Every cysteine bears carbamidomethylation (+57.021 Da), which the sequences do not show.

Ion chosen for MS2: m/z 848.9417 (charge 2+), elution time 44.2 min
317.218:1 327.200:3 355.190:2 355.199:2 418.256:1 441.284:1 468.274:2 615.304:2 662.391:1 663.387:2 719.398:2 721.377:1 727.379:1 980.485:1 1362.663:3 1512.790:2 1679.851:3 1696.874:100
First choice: SPAVLMQNHGPFTIGK, 0.90
Chemical formula: C76H121N21O21S | Calculated mass: 1695.8767 Da | Precursor neutral mass: 1695.869 Da | Residues whose order the peaks leave open: S1-P2, M6-Q7, N8-H9, P11-F12, I14-K16
Labelled peaks: y3 = 317.218, a4 = 327.200, b4 = 355.199, y4 = 418.256, b5 = 468.274, y11²⁺ = 615.304, y6 = 662.391, y7 = 719.398, y13²⁺ = 721.377, b7 = 727.379, b13-H2O = 1362.663, y14 = 1512.790, precursor = 1696.874

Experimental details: The proteins had been digested by trypsin.